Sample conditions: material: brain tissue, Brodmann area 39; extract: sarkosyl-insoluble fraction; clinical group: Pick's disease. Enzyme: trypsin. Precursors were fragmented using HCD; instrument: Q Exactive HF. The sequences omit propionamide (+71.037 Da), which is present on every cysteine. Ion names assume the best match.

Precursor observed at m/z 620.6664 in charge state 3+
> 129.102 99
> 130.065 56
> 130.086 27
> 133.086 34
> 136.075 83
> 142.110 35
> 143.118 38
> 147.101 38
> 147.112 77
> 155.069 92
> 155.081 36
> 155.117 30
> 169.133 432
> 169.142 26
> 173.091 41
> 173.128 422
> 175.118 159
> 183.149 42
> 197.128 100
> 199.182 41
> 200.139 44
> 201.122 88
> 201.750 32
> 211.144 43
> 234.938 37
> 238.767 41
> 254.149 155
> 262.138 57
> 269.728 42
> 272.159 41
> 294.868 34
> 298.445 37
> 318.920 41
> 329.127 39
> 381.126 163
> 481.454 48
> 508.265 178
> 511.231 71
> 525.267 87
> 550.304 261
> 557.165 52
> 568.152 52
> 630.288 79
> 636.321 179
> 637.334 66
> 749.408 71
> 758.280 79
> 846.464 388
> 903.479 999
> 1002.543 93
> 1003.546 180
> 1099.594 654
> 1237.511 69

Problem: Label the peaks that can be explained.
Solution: y7 903.479; y9 1099.594; int(PV-CO) 169.133; int(SL-CO) 173.128; y6 846.464; y9^2+ 550.304; y4 636.321; y3 508.265; y1 175.118; int(PVG) 254.149; int(PV) 197.128; y8 1002.543; int(SL) 201.122; b6-H2O 630.288; y5 749.408; int(IP) 211.144; int(IP-CO) 183.149; int(TA) 173.091; b3-H2O 329.127; int(GP) 155.081

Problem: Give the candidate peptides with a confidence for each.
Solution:
  CTATSLIPVGPIQWFR | 0.99

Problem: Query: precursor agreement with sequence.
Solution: m/z (calc) = 620.6661; error = +0.5 ppm.

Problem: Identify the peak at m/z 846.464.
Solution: m/z 846.464 is identified as y6, representing the last 6 residues (PIQWFR), charge 1+.